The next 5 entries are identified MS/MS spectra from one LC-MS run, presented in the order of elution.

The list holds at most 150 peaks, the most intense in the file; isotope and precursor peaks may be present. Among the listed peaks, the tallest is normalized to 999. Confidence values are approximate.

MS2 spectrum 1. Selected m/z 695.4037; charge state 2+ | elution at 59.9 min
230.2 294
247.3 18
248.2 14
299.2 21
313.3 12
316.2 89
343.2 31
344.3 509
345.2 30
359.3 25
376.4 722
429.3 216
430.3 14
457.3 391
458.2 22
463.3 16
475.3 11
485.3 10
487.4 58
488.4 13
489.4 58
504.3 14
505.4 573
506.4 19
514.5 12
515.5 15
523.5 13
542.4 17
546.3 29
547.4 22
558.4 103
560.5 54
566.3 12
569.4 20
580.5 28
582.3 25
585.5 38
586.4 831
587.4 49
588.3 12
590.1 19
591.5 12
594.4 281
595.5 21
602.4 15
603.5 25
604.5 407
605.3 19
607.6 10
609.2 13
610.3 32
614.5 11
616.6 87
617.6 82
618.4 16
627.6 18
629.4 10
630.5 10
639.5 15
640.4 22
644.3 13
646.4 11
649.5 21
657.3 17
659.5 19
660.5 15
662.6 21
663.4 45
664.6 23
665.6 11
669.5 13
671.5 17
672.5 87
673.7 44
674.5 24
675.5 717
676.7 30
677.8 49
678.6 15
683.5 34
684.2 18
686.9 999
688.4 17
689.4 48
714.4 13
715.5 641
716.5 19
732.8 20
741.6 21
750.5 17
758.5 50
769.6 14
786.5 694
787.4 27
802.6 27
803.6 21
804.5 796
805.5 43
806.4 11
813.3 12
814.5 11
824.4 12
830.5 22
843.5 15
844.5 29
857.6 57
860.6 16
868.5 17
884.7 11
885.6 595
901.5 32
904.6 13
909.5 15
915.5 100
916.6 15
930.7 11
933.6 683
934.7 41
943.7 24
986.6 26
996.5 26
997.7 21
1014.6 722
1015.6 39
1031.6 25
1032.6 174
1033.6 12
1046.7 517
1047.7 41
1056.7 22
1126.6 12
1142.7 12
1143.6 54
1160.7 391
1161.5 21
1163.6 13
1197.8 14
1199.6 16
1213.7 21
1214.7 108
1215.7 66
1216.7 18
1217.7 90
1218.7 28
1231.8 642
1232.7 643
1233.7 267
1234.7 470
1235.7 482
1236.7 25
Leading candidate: (+229.16)-NLEEAVEK(+229.16) (secure)
Monoisotopic mass: 1388.7917 Da; Precursor mass error: +0.8 ppm; Bond coverage: 7 of 7; Measured neutral mass: 1388.793 Da
Annotation: 376.4 [y1+], 505.4 [y2+], 604.5 [y3+], 675.5 [y4+], 804.5 [y5+], 933.6 [y6+], 1046.7 [y7+], 344.3 [b1+], 457.3 [b2+], 586.4 [b3+], 715.5 [b4+], 786.5 [b5+], 885.6 [b6+], 1014.6 [b7+], 359.3 [y1-NH3+], 487.4 [y2-H2O+], 915.5 [y6-H2O+], 996.5 [b7-H2O+], 316.2 [a1+], 429.3 [a2+], 558.4 [a3+], 758.5 [a5+], 986.6 [a7+], 686.9 [parent-H2O++], 458.2 [b2+ isotope], 488.4 [y2-H2O+ isotope], 506.4 [y2+ isotope], 605.3 [y3+ isotope], 676.7 [y4+ isotope], 716.5 [b4+ isotope], 805.5 [y5+ isotope], 934.7 [y6+ isotope], 1015.6 [b7+ isotope], 1047.7 [y7+ isotope]

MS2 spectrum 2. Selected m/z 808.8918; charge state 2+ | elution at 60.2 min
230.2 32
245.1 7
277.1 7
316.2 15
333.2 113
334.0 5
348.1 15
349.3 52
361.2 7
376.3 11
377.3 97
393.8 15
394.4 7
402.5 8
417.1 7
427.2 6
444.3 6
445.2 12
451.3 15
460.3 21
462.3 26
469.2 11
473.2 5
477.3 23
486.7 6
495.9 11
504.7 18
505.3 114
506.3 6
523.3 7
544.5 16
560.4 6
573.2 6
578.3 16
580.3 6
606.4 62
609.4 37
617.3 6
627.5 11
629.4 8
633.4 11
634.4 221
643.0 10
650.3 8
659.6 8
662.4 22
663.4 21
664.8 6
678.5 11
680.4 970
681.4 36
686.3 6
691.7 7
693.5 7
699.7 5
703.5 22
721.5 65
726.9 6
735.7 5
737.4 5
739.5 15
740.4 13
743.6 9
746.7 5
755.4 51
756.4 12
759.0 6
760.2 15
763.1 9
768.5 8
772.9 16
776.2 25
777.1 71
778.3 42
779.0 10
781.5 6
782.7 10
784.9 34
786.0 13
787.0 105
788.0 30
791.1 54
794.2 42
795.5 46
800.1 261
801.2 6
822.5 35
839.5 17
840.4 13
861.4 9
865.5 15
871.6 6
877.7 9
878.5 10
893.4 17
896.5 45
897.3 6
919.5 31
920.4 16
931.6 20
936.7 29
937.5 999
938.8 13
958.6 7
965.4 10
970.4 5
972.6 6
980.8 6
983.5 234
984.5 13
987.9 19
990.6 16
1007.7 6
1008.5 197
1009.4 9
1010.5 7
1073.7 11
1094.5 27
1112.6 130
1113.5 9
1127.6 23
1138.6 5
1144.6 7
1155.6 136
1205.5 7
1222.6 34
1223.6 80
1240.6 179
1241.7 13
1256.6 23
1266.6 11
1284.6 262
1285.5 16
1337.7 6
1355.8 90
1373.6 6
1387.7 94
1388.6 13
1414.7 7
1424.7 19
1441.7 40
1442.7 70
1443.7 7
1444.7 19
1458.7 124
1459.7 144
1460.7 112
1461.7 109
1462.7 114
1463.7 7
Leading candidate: (+229.16)-FQESTDAFEASR (secure)
Monoisotopic mass: 1615.7681 Da; Precursor mass error: +0.6 ppm; Bond coverage: 11 of 11; Measured neutral mass: 1615.769 Da
Annotation: 333.2 [y3+], 462.3 [y4+], 609.4 [y5+], 680.4 [y6+], 795.5 [y7+], 896.5 [y8+], 983.5 [y9+], 1112.6 [y10+], 1240.6 [y11+], 377.3 [b1+], 505.3 [b2+], 634.4 [b3+], 721.5 [b4+], 822.5 [b5+], 937.5 [b6+], 1008.5 [b7+], 1155.6 [b8+], 1284.6 [b9+], 1355.8 [b10+], 1442.7 [b11+], 662.4 [y6-H2O+], 1094.5 [y10-H2O+], 1222.6 [y11-H2O+], 1223.6 [y11-NH3+], 703.5 [b4-H2O+], 919.5 [b6-H2O+], 349.3 [a1+], 477.3 [a2+], 606.4 [a3+], 1127.6 [a8+], 1256.6 [a9+], 800.1 [parent-H2O++], 506.3 [b2+ isotope], 681.4 [y6+ isotope], 897.3 [y8+ isotope], 920.4 [b6-H2O+ isotope], 984.5 [y9+ isotope], 1009.4 [b7+ isotope], 1113.5 [y10+ isotope], 1241.7 [y11+ isotope], 1285.5 [b9+ isotope], 1443.7 [b11+ isotope]

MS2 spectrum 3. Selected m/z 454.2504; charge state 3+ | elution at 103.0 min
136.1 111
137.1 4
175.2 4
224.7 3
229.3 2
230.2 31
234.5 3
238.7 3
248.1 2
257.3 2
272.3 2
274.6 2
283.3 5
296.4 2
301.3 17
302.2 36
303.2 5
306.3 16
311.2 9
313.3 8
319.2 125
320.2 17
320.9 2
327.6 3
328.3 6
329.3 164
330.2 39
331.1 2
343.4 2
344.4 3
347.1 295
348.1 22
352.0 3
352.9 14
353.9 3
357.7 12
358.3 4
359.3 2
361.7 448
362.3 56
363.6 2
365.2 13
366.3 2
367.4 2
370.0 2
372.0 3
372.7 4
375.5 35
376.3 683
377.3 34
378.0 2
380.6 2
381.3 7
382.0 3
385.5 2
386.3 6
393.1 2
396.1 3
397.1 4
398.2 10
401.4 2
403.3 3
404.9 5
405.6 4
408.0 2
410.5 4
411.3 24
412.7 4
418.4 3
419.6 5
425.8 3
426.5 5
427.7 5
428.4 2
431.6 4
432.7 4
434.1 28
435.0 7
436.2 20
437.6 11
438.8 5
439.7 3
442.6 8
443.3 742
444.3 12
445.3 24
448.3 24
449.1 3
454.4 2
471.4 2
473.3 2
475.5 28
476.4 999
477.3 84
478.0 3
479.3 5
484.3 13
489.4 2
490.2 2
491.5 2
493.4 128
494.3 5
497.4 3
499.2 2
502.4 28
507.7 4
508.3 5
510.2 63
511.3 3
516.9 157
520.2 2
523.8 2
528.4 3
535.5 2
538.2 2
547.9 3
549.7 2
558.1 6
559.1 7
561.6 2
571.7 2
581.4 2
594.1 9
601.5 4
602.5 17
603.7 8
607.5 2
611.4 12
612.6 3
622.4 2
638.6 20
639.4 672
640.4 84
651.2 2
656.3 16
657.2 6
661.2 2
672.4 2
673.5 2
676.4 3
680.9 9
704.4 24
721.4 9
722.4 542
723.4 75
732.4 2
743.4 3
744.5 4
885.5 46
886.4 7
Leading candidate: (+229.16)-M(+15.99)LFSTC(+57.02)K(+229.16) (probable)
Monoisotopic mass: 1359.7296 Da; Precursor mass error: -0.2 ppm; Bond coverage: 1 of 6; Measured neutral mass: 1359.729 Da
Annotation: 376.3 [y1+], 319.2 [y3++ or b3++], 448.3 [parent-H2O+++]

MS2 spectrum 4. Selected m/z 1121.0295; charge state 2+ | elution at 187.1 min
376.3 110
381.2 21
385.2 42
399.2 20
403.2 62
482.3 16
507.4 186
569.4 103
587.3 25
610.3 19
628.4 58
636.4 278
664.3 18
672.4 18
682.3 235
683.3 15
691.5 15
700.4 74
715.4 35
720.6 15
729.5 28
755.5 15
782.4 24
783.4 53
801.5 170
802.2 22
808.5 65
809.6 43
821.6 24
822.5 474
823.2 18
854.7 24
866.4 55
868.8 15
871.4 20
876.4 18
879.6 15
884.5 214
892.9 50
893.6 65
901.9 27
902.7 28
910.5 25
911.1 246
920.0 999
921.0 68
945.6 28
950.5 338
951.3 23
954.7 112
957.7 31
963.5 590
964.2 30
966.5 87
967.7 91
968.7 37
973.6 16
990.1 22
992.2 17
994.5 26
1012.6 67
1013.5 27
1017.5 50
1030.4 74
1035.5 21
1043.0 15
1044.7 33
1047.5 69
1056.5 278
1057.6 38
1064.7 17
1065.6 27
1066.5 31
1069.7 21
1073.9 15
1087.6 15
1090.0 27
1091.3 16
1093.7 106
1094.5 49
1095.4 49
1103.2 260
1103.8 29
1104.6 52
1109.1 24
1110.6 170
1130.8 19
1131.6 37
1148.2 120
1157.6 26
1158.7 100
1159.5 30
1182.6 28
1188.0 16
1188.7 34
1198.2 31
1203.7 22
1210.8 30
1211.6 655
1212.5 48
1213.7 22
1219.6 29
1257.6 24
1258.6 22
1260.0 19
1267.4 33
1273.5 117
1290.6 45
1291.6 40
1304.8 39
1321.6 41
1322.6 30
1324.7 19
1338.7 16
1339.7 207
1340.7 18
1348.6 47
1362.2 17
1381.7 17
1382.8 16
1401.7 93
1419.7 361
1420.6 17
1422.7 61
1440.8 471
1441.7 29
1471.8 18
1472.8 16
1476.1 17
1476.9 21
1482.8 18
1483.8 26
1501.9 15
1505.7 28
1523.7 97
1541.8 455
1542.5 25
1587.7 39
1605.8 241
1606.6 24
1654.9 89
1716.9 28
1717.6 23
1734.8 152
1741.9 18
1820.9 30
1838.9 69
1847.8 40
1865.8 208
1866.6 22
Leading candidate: (+42.01)-SWSPSLTTQTC(+57.02)GAWEMK(+229.16) (secure)
Monoisotopic mass: 2240.0445 Da; Precursor mass error: -0.0 ppm; Bond coverage: 15 of 16; Measured neutral mass: 2240.044 Da
Annotation: 376.3 [y1+], 507.4 [y2+], 636.4 [y3+], 822.5 [y4+], 893.6 [y5+], 950.5 [y6+], 1110.6 [y7+], 1211.6 [y8+], 1339.7 [y9+], 1440.8 [y10+], 1541.8 [y11+], 1654.9 [y12+], 1838.9 [y14+], 920.0 [y14++], 963.5 [y15++], 1056.5 [y16++], 403.2 [b3+], 587.3 [b5+], 700.4 [b6+], 801.5 [b7+], 1131.6 [b10+], 1291.6 [b11+], 1348.6 [b12+], 1419.7 [b13+], 1605.8 [b14+], 1734.8 [b15+], 1865.8 [b16+], 1321.6 [y9-H2O+], 1422.7 [y10-H2O+], 1523.7 [y11-H2O+], 1820.9 [y14-H2O+], 911.1 [y14-H2O++], 954.7 [y15-H2O++], 385.2 [b3-H2O+], 569.4 [b5-H2O+], 682.3 [b6-H2O+], 783.4 [b7-H2O+], 884.5 [b8-H2O+], 1273.5 [b11-H2O+], 1401.7 [b13-H2O+], 1587.7 [b14-H2O+], 1716.9 [b15-H2O+], 1847.8 [b16-H2O+], 683.3 [b6-H2O+ isotope], 1212.5 [y8+ isotope], 1340.7 [y9+ isotope], 1420.6 [b13+ isotope], 1441.7 [y10+ isotope], 1606.6 [b14+ isotope], 1866.6 [b16+ isotope]

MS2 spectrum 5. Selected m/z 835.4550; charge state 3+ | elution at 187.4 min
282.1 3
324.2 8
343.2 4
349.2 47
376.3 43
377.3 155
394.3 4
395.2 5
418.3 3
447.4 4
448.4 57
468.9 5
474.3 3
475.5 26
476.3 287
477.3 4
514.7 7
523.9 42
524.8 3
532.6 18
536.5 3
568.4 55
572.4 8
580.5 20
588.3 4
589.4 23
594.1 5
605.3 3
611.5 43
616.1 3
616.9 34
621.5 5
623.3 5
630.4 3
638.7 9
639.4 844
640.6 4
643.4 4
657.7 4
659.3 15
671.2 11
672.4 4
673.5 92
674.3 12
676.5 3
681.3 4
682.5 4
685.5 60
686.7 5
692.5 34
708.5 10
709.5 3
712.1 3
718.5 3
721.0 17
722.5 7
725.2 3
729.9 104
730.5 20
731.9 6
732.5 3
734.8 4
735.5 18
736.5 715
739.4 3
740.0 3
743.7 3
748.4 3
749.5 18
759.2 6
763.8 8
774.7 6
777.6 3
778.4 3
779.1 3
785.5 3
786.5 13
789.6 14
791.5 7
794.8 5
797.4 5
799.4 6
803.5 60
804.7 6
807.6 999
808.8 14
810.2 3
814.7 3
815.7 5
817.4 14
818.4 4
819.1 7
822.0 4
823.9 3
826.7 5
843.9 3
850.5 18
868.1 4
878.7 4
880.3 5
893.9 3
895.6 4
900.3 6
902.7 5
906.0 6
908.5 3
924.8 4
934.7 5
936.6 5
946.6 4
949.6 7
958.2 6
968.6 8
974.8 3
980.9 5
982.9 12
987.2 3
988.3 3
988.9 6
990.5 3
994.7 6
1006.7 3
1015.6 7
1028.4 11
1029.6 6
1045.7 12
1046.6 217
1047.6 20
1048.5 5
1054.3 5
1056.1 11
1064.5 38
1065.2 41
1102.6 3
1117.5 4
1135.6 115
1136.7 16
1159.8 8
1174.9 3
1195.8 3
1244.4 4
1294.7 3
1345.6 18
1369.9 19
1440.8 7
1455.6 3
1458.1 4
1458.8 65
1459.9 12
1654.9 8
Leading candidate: (+229.16)-DETVDFQAPLLPVTC(+57.02)GGVK(+229.16) (probable)
Monoisotopic mass: 2503.3398 Da; Precursor mass error: +1.3 ppm; Bond coverage: 7 of 18; Measured neutral mass: 2503.343 Da
Annotation: 376.3 [y1+], 589.4 [y4+], 1046.6 [y8+], 523.9 [y8++], 685.5 [y11++], 1064.5 [b7+], 1135.6 [b8+], 568.4 [b8++], 616.9 [b9++], 673.5 [b10++], 1458.8 [b11+], 729.9 [b11++], 1065.2 [b18++], 1047.6 [y8+ isotope], 1136.7 [b8+ isotope], 1459.9 [b11+ isotope]

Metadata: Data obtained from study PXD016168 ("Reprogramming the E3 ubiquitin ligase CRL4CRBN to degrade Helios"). Source organism: Homo sapiens. Experimental condition: run type: fraction series; strain: Jurkat; material: cells; health: T-cell acute lymphoblastic leukemia cell line; time: 4 hours; tmt channels: vehicle (DMSO) x3, ALV1 1 µM, ALV2 1 µM; fraction: 22. Proteolysis: trypsin. Instrument = Orbitrap Fusion Lumos; fragmentation = CID. MS2 resolution: low (0.5 m/z tolerance).